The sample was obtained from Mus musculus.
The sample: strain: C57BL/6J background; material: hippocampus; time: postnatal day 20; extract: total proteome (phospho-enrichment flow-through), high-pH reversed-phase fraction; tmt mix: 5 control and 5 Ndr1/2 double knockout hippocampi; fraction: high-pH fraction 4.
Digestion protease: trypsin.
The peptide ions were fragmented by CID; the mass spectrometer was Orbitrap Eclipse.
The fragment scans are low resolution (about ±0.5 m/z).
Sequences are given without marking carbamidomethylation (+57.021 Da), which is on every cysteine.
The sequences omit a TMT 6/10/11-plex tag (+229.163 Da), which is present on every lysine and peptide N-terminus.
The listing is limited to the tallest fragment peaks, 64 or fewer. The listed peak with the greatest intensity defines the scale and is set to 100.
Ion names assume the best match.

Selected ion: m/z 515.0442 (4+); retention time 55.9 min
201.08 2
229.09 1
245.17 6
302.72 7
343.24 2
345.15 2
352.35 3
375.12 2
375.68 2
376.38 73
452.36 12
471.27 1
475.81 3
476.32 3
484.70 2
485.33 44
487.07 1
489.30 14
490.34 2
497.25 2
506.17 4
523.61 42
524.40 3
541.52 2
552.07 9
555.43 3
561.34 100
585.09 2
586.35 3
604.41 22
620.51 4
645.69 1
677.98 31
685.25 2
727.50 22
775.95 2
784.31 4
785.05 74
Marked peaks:
- 245.17: y2++
- 302.72: y3++
- 352.35: y4++
- 376.38: y1
- 452.36: b10+++
- 523.61: b12+++
- 561.34: y13+++ or b13+++
- 586.35: y3-H2O
- 604.41: y3
- 620.51: b9++
- 677.98: b10++
- 727.50: b4 or b11++
- 775.95: b12-H2O++
- 785.05: b12++
Best candidate: M(+15.99)RGHQLLSADVDIK (secure, 99%)
PTMs: oxidation on M1 | Mass error: -1.4 ppm | Bond coverage: 5 of 13 | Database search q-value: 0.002 | From protein: Vesicle-fusing ATPase (Nsf, P46460) | Organism: Mus musculus | Precursor neutral mass: 2056.148 Da